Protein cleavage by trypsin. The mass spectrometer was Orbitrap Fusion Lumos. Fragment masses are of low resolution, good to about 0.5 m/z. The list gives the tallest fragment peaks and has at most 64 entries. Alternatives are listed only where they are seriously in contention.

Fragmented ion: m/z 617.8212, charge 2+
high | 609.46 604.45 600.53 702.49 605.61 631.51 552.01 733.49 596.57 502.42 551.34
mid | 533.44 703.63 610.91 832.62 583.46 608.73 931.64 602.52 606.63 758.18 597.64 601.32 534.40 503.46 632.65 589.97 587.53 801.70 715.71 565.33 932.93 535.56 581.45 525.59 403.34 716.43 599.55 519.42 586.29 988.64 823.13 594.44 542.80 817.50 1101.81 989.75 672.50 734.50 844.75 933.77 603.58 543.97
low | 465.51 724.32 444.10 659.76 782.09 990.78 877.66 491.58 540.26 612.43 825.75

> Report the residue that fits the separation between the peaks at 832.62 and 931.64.
Difference 99.02, in line with valine (V) (residue mass 99.07).

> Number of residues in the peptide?
Peptide length = 12 residues.

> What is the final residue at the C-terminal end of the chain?
That is aspartate (D).

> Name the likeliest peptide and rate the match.
#1 ANTFVAEVVGLD (firm, 99%)

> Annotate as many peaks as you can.
y4	403.34
y5	502.42
y6	631.51
y7	702.49
y8	801.70
b5	533.44
b6	604.45
b7	733.49
b8	832.62
b9	931.64
b10	988.64
b11	1101.81
b7-NH3	716.43
precursor-H2O++	608.73
y5 13C	503.46
y6 13C	632.65
y7 13C	703.63
b7 13C	734.50

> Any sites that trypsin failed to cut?
None.